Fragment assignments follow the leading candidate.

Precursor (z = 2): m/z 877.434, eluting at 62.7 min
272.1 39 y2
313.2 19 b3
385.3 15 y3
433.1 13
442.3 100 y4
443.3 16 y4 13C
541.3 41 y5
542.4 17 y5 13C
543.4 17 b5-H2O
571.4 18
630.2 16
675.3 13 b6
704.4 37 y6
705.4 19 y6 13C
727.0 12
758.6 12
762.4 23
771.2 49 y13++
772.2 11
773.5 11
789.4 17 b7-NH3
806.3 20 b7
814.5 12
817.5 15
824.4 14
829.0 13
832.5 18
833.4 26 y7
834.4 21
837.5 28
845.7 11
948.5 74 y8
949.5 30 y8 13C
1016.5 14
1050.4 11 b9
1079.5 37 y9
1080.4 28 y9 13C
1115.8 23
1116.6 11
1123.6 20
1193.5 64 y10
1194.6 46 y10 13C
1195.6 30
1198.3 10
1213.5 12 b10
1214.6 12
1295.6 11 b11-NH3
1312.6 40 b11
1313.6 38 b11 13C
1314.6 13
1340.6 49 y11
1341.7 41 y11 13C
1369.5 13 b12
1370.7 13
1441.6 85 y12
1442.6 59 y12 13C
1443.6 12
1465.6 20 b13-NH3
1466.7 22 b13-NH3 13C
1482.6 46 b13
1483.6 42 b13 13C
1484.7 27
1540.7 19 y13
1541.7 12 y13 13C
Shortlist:
- NVVTFNMDEYVGLPR (almost certain, 99%)
Mods: none
Elemental formula: C78H120N20O24S
Theoretical neutral mass: 1752.8505 Da
Share of listed intensity explained: 74%
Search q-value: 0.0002
Taxon: Trypanosoma cruzi

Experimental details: Organism of origin: Trypanosoma cruzi Dm28c. Experimental condition: strain: Dm28c; genotype: wild type. Digestion: trypsin. Recorded on LTQ Orbitrap XL ETD. Fragment m/z values are accurate only to about 0.5.